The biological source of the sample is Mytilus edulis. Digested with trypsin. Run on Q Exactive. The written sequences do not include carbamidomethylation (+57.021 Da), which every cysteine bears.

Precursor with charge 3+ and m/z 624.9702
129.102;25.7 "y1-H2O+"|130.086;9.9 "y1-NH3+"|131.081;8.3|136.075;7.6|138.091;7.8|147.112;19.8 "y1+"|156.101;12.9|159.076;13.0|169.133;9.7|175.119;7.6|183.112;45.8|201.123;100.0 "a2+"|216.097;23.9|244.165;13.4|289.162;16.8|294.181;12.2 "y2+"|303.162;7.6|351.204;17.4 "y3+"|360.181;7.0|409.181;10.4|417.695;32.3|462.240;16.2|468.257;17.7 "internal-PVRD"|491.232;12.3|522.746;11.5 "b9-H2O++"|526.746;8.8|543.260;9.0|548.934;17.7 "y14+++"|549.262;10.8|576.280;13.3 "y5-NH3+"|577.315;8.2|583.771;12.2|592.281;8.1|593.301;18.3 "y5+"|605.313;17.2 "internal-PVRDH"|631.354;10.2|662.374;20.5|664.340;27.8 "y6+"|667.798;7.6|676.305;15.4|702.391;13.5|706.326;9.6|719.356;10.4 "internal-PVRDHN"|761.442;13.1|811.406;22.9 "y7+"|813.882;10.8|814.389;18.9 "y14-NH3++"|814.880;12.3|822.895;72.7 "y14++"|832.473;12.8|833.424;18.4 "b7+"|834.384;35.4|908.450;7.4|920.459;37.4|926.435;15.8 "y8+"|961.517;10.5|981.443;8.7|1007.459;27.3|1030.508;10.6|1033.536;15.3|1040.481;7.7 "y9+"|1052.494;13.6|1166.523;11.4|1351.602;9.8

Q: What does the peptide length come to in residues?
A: A total of 16 residues.

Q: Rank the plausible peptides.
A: EVPVRDHNDFANQGFK - 99%
Further peaks fit a co-eluting peptide: SAEEAVTVVESK, charge 2, m/z 624.82; its peaks: 159.08 (b2+), 662.37 (y6+), 761.44 (y7+), 832.47 (y8+), 961.52 (y9+)